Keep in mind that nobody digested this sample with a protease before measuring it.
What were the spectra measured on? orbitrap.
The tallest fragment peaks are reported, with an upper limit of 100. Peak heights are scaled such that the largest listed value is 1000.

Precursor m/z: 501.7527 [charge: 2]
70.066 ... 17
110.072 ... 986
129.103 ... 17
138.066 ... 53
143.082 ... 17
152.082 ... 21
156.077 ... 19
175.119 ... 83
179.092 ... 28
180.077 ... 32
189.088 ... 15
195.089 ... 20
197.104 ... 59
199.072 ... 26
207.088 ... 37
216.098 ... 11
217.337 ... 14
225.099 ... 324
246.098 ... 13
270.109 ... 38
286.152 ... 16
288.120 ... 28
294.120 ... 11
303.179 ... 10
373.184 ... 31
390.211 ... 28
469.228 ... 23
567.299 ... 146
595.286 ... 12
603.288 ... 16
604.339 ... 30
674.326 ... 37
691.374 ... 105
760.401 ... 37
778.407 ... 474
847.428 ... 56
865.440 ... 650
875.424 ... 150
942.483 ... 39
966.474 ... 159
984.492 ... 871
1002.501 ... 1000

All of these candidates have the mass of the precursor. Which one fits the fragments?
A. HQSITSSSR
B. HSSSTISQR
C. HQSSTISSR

The answer is B. Looking at matched b and y ions, we get 3 for A, 8 for B and 2 for C.

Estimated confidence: firm
Fragment matches: 110.072 (H immonium), 175.119 (y1), 189.088 (internal ST), 197.104 (a2), 207.088 (b2-H2O), 216.098 (internal SQ), 225.099 (b2), 286.152 (y2-NH3), 294.120 (b3-H2O), 303.179 (y2), 373.184 (y3-NH3), 390.211 (y3), 595.286 (b6-H2O), 604.339 (y5), 691.374 (y6), 760.401 (y7-H2O), 778.407 (y7), 847.428 (y8-H2O), 865.440 (y8), 1002.501 (precursor)